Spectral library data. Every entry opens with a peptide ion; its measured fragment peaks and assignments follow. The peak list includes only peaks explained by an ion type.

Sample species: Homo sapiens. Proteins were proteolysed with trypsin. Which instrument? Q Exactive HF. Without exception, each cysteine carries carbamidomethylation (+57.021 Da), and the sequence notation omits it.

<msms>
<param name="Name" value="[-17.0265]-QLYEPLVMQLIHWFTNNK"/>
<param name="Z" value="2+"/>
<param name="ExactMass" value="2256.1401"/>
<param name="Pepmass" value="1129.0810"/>
<x>147.11 183.15 211.14 261.16 293.11 310.21 324.14 360.19 373.19 375.20 388.19 390.16 441.25 476.25 517.23 569.31 614.28 623.32 682.39 699.37 727.36 791.39 792.37 809.40 826.44 870.96 929.42 946.45 1042.50 1059.54 1172.62 1198.60 1283.64 1300.68 1414.71 1431.72 1448.76 1513.75 1530.79 1723.88 1740.93</x>
<rel>6 88 75 22 86 61 14 28 10 19 75 60 6 42 60 22 50 48 17 18 43 11 10 78 29 16 15 76 11 34 31 12 16 30 19 100 5 6 34 13 59</rel>
<ann>"y1" "int. PL-CO" "int. PL" "y2" "int. YE" "int. PLV" "int. HW" "a3" "int. MQL" "y3" "b3" "int. YEP" "int. PLVM" "y4" "b4" "int. PLVMQ" "b5" "y5" "int. PLVMQL" "a6" "b6" "y6-H2O" "y6-NH3" "y6" "b7" "y14^2+" "y7-NH3" "y7" "y8-NH3" "y8" "y9" "b10" "y10-NH3" "y10" "y11-NH3" "y11" "b12" "y12-NH3" "y12" "y14-NH3" "y14"</ann>
</msms>
Assignment confidence: 99%

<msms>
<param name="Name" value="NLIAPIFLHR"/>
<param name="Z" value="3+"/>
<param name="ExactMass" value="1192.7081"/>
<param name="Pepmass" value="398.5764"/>
<x>157.13 158.09 169.10 175.12 183.15 185.13 199.18 200.14 211.14 227.17 228.13 251.15 282.18 295.15 312.18 341.22 358.21 391.74 412.25 425.26 427.25 555.30 572.33 685.41 782.47 853.50</x>
<rel>12 2 12 32 55 4 7 73 23 2 9 2 8 3 20 4 4 9 2 29 3 2 100 40 24 3</rel>
<ann>"int. IA-CO" "y1-NH3" "int. AP" "y1" "int. PI-CO" "int. IA" "int. LI-CO" "a2" "int. PI" "int. LI" "b2" "int. LH" "int. IAP" "y2-NH3" "y2" "b3" "int. PIF" "y6^2+" "b4" "y3" "y7^2+" "y4-NH3" "y4" "y5" "y6" "y7"</ann>
</msms>
Assignment confidence: 99%

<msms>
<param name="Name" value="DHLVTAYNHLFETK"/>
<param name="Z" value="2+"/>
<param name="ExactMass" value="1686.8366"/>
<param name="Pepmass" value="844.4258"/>
<x>147.11 223.15 225.10 235.08 248.16 251.15 253.09 348.17 359.19 365.19 366.18 377.20 415.17 437.25 447.23 465.25 524.27 526.25 548.28 566.29 619.32 637.35 774.41 800.40 888.45 914.43 1122.56 1164.57 1205.57 1223.60 1322.67 1435.75</x>
<rel>3 2 11 10 8 5 100 12 4 2 65 3 2 2 2 10 8 2 4 3 4 7 6 5 4 2 7 2 3 22 17 9</rel>
<ann>"y1" "int. HL-CO" "a2" "b2-H2O" "y2" "int. HL" "b2" "b3-H2O" "y3-H2O" "int. NHL" "b3" "y3" "int. YNH" "a4" "b4-H2O" "b4" "y4" "b9^2+" "b5-H2O" "b5" "b6-H2O" "y5" "y6" "b7" "y7" "b8" "y9" "b10" "y10-H2O" "y10" "y11" "y12"</ann>
</msms>
Assignment confidence: 99%

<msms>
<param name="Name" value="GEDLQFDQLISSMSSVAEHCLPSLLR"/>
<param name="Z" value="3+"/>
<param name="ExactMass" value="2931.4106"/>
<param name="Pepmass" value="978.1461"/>
<x>159.08 175.12 187.07 201.12 211.14 229.12 242.15 244.09 284.09 302.10 357.18 387.19 391.16 415.18 525.22 585.37 698.45 858.48 887.43 943.97 995.54 1124.58 1195.62 1294.70 1381.72 1468.75 1773.85 1886.94</x>
<rel>8 34 26 29 9 7 23 10 7 100 21 24 21 21 5 42 9 28 22 8 28 22 38 6 10 21 27 6</rel>
<ann>"a2" "y1" "b2" "int. IS" "int. LP" "int. DL" "int. LQ" "int. DQ" "b3-H2O" "b3" "int. DLQ" "a4" "int. QFD" "b4" "b5-H2O" "y5" "y6" "y7" "y16^2+" "y17^2+" "y8" "y9" "y10" "y11" "y12" "y13" "y16" "y17"</ann>
</msms>
Assignment confidence: 99%

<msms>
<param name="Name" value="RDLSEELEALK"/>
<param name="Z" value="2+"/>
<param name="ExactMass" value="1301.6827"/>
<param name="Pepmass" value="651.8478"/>
<x>147.11 173.13 201.12 215.14 242.19 243.13 260.20 272.13 331.23 422.21 460.27 601.29 702.34 713.31 730.34 843.42 955.43 972.46 1015.50 1026.47 1043.50 1128.59 1156.58</x>
<rel>81 5 4 12 5 13 43 5 23 5 5 14 5 5 73 44 10 93 33 5 100 34 37</rel>
<ann>"y1" "int. LS-CO" "int. LS" "int. EL-CO" "y2-H2O" "int. EL" "y2" "b2" "y3" "b7^2+" "y4" "b5" "a6" "b6-NH3" "b6" "b7" "b8-NH3" "b8" "a9" "b9-NH3" "b9" "a10" "b10"</ann>
</msms>
Assignment confidence: 99%